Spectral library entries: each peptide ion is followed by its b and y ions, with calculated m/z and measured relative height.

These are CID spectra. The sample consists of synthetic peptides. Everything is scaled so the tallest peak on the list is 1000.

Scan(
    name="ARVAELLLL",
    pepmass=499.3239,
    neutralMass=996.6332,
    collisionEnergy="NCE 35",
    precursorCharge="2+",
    mz_array=[433.777, 753.462, 866.546, 245.186, 377.235, 640.378, 358.270, 398.251, 471.354, 527.294, 228.146, 770.502, 600.397, 327.214, 463.805, 671.434, 320.692],
    intensity_array=[1000, 271, 125, 114, 91, 54, 26, 25, 20, 18, 6, 5, 3, 3, 1, 1, 1],
    ann=["b_8++", "b_7", "b_8", "y_2", "b_7++", "b_6", "y_3", "b_4", "y_4", "b_5", "b_2", "y_7", "y_5", "b_3", "y_8++", "y_6", "b_6++"]
)

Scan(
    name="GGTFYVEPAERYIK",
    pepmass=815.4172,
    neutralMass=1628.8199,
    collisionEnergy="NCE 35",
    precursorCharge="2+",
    mz_array=[876.494, 1005.536, 1104.605, 707.872, 708.404, 579.361, 634.338, 1267.668, 1483.722, 754.341, 758.396, 1370.638, 552.806, 526.230, 625.298, 742.364, 685.822, 1051.473, 1207.574, 604.291, 779.441, 786.906, 423.260, 922.430, 363.166, 260.197, 503.272, 1414.737, 851.393, 438.751, 1515.784],
    intensity_array=[1000, 539, 294, 211, 211, 182, 156, 139, 135, 105, 78, 67, 65, 61, 57, 48, 45, 41, 37, 30, 29, 29, 25, 19, 19, 9, 7, 6, 6, 5, 1],
    ann=["y_7", "y_8", "y_9", "y_11++", "y_5", "y_4", "y_10++", "y_10", "b_13", "b_7", "y_12++", "b_12", "y_9++", "b_5", "b_6", "b_13++", "b_12++", "b_10", "b_11", "b_11++", "y_6", "y_13++", "y_3", "b_9", "b_4", "y_2", "y_8++", "y_11", "b_8", "y_7++", "y_12"]
)

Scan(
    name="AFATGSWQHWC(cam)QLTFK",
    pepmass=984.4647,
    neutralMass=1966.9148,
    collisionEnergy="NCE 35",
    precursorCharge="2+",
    mz_array=[1119.540, 839.893, 796.402, 875.412, 1573.700, 1172.527, 1247.599, 1433.678, 1674.748, 395.229, 1332.558, 1460.616, 1577.732, 789.370, 948.946, 1520.710, 837.878, 911.412, 508.313, 760.859, 1821.817, 787.354, 849.389, 636.372, 717.343, 721.330, 448.219, 730.812, 560.274, 1678.779, 294.181, 1749.817, 624.303, 666.783, 986.448, 535.251, 391.198],
    intensity_array=[1000, 552, 490, 441, 424, 413, 332, 283, 263, 227, 225, 224, 204, 176, 131, 123, 97, 93, 90, 89, 87, 84, 84, 81, 74, 56, 50, 44, 43, 43, 42, 35, 25, 20, 18, 16, 12],
    ann=["y_8", "y_13++", "y_6", "y_14++", "b_13", "b_10", "y_9", "y_10", "b_14", "y_3", "b_11", "b_12", "y_12", "y_12++", "y_15++", "y_11", "b_14++", "b_15++", "y_4", "y_11++", "b_15", "b_13++", "b_8", "y_5", "y_10++", "b_7", "b_5", "b_12++", "y_8++", "y_13", "y_2", "y_14", "y_9++", "b_11++", "b_9", "b_6", "b_4"]
)

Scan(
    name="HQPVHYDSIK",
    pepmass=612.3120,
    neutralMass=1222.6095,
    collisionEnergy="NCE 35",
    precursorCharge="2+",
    mz_array=[958.499, 266.125, 877.395, 543.783, 347.229, 762.368, 762.378, 482.717, 1077.511, 462.246, 462.256, 625.319, 539.259, 439.201, 1086.558, 599.305, 861.446, 964.427, 381.688, 381.693, 479.753, 431.227, 260.197, 300.156, 363.178, 313.163],
    intensity_array=[1000, 236, 60, 54, 53, 33, 33, 32, 30, 26, 26, 19, 19, 18, 17, 13, 10, 8, 5, 5, 4, 4, 2, 1, 1, 1],
    ann=["y_8", "b_2", "b_7", "y_9++", "y_3", "b_6", "y_6", "b_8++", "b_9", "b_4", "y_4", "y_5", "b_9++", "b_7++", "y_9", "b_5", "y_7", "b_8", "b_6++", "y_6++", "y_8++", "y_7++", "y_2", "b_5++", "b_3", "y_5++"]
)

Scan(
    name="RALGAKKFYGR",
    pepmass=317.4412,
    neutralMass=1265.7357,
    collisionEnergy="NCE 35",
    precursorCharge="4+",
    mz_array=[463.764, 228.146, 309.512, 232.140, 395.204, 363.243, 399.735, 435.253, 398.251, 341.230, 290.505, 542.272, 199.799, 271.640, 291.520, 370.885, 345.875, 436.777, 469.288, 597.383, 347.206, 335.687, 520.306, 198.106, 670.367, 175.119, 555.825, 266.826, 171.118, 299.195, 224.127, 242.498, 518.309, 546.819, 798.462, 235.148, 725.478],
    intensity_array=[1000, 939, 673, 601, 474, 335, 331, 318, 294, 251, 234, 209, 202, 188, 144, 144, 99, 96, 92, 91, 75, 60, 56, 47, 39, 39, 38, 36, 20, 11, 7, 5, 4, 3, 2, 1, 1],
    ann=["y_8++", "b_2", "y_8+++", "y_2", "y_3", "b_7++", "y_6++", "y_7++", "b_4", "b_3", "y_7+++", "y_4", "b_6+++", "y_4++", "b_8+++", "y_10+++", "b_9+++", "b_8++", "b_5", "b_6", "y_9+++", "y_5++", "y_9++", "y_3++", "y_5", "y_1", "y_10++", "y_6+++", "b_3++", "b_6++", "y_5+++", "b_7+++", "b_9++", "b_10++", "y_6", "b_5++", "b_7"]
)

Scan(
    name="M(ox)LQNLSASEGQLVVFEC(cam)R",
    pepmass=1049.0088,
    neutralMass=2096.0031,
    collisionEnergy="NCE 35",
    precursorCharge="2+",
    mz_array=[710.329, 611.261, 1387.689, 1323.636, 1481.705, 1107.562, 809.397, 1486.757, 922.482, 1288.620, 1394.673, 616.312, 464.192, 1175.536, 1236.604, 990.456, 1633.825, 975.491, 1708.832, 741.356, 861.413, 335.150, 1594.789, 503.228, 774.381, 918.949, 703.344, 1922.899, 662.322, 1762.868],
    intensity_array=[1000, 705, 665, 542, 536, 485, 408, 333, 246, 232, 228, 225, 204, 177, 175, 172, 167, 153, 147, 139, 122, 112, 91, 79, 66, 59, 39, 38, 34, 16],
    ann=["y_5", "y_4", "b_13", "y_11", "y_13", "y_9", "y_6", "b_14", "y_7", "b_12", "y_12", "b_5", "y_3", "b_11", "y_10", "b_9", "b_15", "y_17++", "y_15", "y_13++", "b_8", "y_2", "y_14", "b_4", "b_7", "y_16++", "b_6", "b_17", "y_11++", "b_16"]
)

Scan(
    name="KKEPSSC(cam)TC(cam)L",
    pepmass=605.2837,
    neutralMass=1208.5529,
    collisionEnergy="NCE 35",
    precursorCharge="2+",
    mz_array=[824.328, 539.736, 918.435, 386.240, 292.133, 1081.465, 553.211, 817.387, 541.236, 393.180, 570.325, 953.370, 657.357, 459.721, 640.243, 257.197, 727.275, 483.293, 329.182, 409.197, 1078.466],
    intensity_array=[1000, 873, 310, 288, 281, 248, 238, 225, 223, 172, 158, 150, 142, 122, 113, 103, 98, 44, 26, 17, 4],
    ann=["y_7", "b_9++", "b_8", "b_3", "y_2", "y_9", "y_4", "b_7", "y_9++", "y_3", "b_5", "y_8", "b_6", "b_8++", "y_5", "b_2", "y_6", "b_4", "b_6++", "b_7++", "b_9"]
)

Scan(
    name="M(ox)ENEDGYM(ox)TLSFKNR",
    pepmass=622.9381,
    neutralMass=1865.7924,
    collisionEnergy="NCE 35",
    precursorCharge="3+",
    mz_array=[795.865, 738.843, 674.322, 616.808, 865.489, 860.386, 651.357, 506.766, 277.085, 433.248, 764.441, 326.182, 520.171, 588.298, 564.325, 391.128, 289.162, 417.257, 635.198, 382.724, 855.283, 1002.318, 846.848, 1012.524, 1103.366, 175.119, 1175.588, 1232.609, 1216.450, 209.132],
    intensity_array=[1000, 378, 358, 207, 187, 171, 128, 124, 104, 103, 88, 80, 80, 80, 76, 48, 38, 36, 33, 29, 19, 14, 13, 8, 8, 2, 2, 2, 1, 1],
    ann=["y_13++", "y_12++", "y_11++", "y_10++", "y_7", "y_14++", "y_5", "y_8++", "b_2", "y_7++", "y_6", "y_5++", "b_4", "y_9++", "y_4", "b_3", "y_2", "y_3", "b_5", "y_6++", "b_7", "b_8", "b_14++", "y_8", "b_9", "y_1", "y_9", "y_10", "b_10", "y_3++"]
)

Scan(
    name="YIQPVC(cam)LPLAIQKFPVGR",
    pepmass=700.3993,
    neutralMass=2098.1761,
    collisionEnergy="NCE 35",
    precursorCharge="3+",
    mz_array=[405.213, 613.374, 277.155, 799.466, 575.330, 428.262, 601.334, 472.787, 831.484, 874.449, 761.365, 1225.742, 508.306, 1268.707, 502.266, 416.245, 944.568, 836.468, 288.169, 232.140, 564.848, 352.216, 934.529, 331.209, 703.425, 963.039, 1084.586, 1155.623, 1128.689, 214.634, 1524.861, 1396.766],
    intensity_array=[1000, 824, 384, 164, 90, 77, 62, 36, 30, 30, 30, 27, 26, 20, 19, 15, 15, 11, 10, 10, 9, 8, 6, 6, 5, 5, 5, 4, 3, 3, 2, 1],
    ann=["b_3", "y_11++", "b_2", "y_14++", "y_5", "y_4", "b_5", "y_8++", "y_7", "b_7", "b_6", "y_11", "y_9++", "b_11", "b_4", "y_7++", "y_8", "b_14++", "y_5++", "y_2", "y_10++", "y_6++", "b_16++", "y_3", "y_6", "b_17++", "b_9", "b_10", "y_10", "y_4++", "b_13", "b_12"]
)

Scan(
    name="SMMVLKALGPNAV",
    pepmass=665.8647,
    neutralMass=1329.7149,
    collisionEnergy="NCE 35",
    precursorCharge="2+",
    mz_array=[874.489, 457.241, 607.325, 931.510, 882.541, 400.219, 769.457, 570.325, 641.362, 562.273, 571.807, 449.189, 556.828, 981.609, 622.349, 761.405, 491.308, 350.120, 385.232, 690.368, 1112.650, 1028.563, 219.080, 1142.606, 466.259, 303.166, 381.206, 1213.643],
    intensity_array=[1000, 771, 433, 190, 137, 127, 118, 117, 90, 90, 75, 70, 66, 60, 44, 37, 28, 28, 24, 21, 19, 15, 14, 13, 9, 8, 6, 4],
    ann=["b_8", "y_5", "b_12++", "b_9", "y_9", "y_4", "y_8", "y_6", "y_7", "b_5", "b_11++", "b_4", "y_11++", "y_10", "y_12++", "b_7", "y_10++", "b_3", "y_8++", "b_6", "y_11", "b_10", "b_2", "b_11", "b_9++", "y_3", "b_7++", "b_12"]
)

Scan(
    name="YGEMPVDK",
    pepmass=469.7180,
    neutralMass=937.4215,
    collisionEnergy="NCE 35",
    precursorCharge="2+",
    mz_array=[775.365, 718.344, 458.261, 589.301, 350.135, 221.092, 481.175, 792.323, 147.113, 262.140, 677.296, 359.676, 361.208, 229.634, 388.186, 578.228, 295.154],
    intensity_array=[1000, 988, 926, 877, 647, 515, 253, 223, 208, 160, 144, 71, 66, 39, 33, 23, 8],
    ann=["y_7", "y_6", "y_4", "y_5", "b_3", "b_2", "b_4", "b_7", "y_1", "y_2", "b_6", "y_6++", "y_3", "y_4++", "y_7++", "b_5", "y_5++"]
)

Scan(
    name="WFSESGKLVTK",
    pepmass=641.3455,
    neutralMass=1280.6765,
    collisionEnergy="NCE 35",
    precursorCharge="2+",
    mz_array=[948.536, 474.772, 732.461, 1034.531, 548.306, 334.155, 861.504, 1135.578, 248.160, 460.313, 1095.604, 421.187, 935.462, 347.229, 822.378, 645.429, 550.230, 588.408, 568.293, 694.283, 323.218],
    intensity_array=[1000, 250, 188, 187, 182, 137, 136, 99, 85, 72, 69, 61, 53, 40, 37, 32, 25, 25, 17, 4, 1],
    ann=["y_9", "y_9++", "y_7", "b_9", "y_10++", "b_2", "y_8", "b_10", "y_2", "y_4", "y_10", "b_3", "b_8", "y_3", "b_7", "y_6", "b_4", "y_5", "b_10++", "b_6", "y_6++"]
)